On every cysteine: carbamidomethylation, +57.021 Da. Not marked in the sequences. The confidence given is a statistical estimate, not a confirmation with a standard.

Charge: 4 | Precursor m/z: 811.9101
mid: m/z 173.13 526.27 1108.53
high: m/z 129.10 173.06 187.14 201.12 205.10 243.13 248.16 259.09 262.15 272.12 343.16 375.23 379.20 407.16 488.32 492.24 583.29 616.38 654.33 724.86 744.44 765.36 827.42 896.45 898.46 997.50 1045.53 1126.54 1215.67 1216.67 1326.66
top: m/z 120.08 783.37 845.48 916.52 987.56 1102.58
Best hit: LDNNKELAFFANALEEVSIETIEAGFMTK, probability 99%
Modified residues: none
Formula: C145H226N34O48S
Precursor mass error: +3.2 ppm
Intensity explained: 59%
From protein: Isocitrate dehydrogenase [NADP] cytoplasmic (IDH1, O75874)
Protein positions: 346-374
Precursor neutral mass: 3243.611 Da
Labelled peaks: imm(F) = 120.08 | y7 = 783.37 | y6 = 654.33 | y5 = 583.29 | b8 = 898.46 | b13 2+ = 724.86 | y9 = 997.50 | b9 = 1045.53 | y10 = 1126.54 | y8 = 896.45 | internal EL = 243.13 | y2 = 248.16 | y3 = 379.20 | b3 = 343.16 | internal GF = 205.10 | a2 = 201.12 | y1-H2O = 129.10 | y7-H2O = 765.36 | internal EE = 259.09 | y12 = 1326.66 | b7 = 827.42 | y4 = 526.27 | y10-H2O = 1108.53

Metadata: Material from Homo sapiens was analysed. Proteins were digested with trypsin. For these spectra the fragmentation method was HCD.